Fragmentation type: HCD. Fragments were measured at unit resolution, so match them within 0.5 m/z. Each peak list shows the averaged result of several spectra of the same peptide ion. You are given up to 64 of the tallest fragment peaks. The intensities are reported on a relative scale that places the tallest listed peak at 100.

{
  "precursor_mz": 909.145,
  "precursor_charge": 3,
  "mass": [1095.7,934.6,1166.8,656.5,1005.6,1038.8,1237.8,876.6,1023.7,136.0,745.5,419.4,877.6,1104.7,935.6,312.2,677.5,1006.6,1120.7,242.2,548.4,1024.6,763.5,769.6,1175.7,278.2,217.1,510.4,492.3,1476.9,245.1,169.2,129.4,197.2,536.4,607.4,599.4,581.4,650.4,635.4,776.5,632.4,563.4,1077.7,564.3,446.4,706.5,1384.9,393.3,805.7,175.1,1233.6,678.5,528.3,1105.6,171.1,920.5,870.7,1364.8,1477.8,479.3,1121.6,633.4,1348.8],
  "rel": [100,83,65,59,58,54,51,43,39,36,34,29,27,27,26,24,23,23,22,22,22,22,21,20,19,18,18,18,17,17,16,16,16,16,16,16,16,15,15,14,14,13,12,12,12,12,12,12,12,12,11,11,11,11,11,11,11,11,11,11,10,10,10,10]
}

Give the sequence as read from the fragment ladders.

Neutral precursor mass: 2724.413 Da, from m/z 909.145 at charge 3+.

Beginning at water plus a proton (19.018), read the y ions from the C-terminus:
y1 175.1: +156.1 = R
y3 419.4: +244.3 = a gap that fits D + E, or F + P, or L/I + M, or M(+15.99) + P (order open)
y4 548.4: +129.0 = E
y5 677.5: +129.1 = E
y6 776.5: +99.0 = V
y7 877.6: +101.1 = T
y8 934.6: +57.0 = G
y9 1005.6: +71.0 = A
y10 1104.7: +99.1 = V
y11 1175.7: +71.0 = A
Going from the last y ion to the whole peptide (MH+): 1549.7 = residues not identified by this step

The b ladder begins at 1.007 (a proton) and is read from the N-terminus:
b ion 393.3: +392.3 = residues not identified by this step
b ion 492.3: +99.0 = V
b ion 563.4: +71.1 = A
b ion 650.4: +87.0 = S
b ion 763.5: +113.1 = L/I
b ion 876.6: +113.1 = L/I
b ion 1023.7: +147.1 = F
b ion 1120.7: +97.0 = P

From b 1120.7, y 1175.7 and the neutral mass: 430.0 = residues not identified by this step

Result: [392.3 Da]VASLLFP[430.0 Da]AVAGTVEE[244.3 Da]R, incomplete where a mass is shown. Each L may be isoleucine.

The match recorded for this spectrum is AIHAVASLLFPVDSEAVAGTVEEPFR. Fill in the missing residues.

392.3 = AIHA (calculated 392.217)
430.0 = VDSE (calculated 430.170)
244.3 = PF (calculated 244.121)
The peptide's calculated mass is 2724.412 Da.

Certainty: 0.99
Fragment matches: 934.6 y8; 1005.6 y9; 1038.8 y19^2; 876.6 b9; 1023.7 b10; 745.5 b8-18; 419.4 y3; 877.6 y7; 1104.7 y10; 935.6 y8 M+1; 677.5 y5; 1006.6 y9 M+1; 1120.7 b11; 548.4 y4; 1024.6 b10 M+1; 763.5 b8; 1175.7 y11; 492.3 b5; 197.2 b4^2; 650.4 b7; 776.5 y6; 632.4 b7-18; 563.4 b6; 393.3 b4; 175.1 y1; 678.5 y5 M+1; 1105.6 y10 M+1; 1121.6 b11 M+1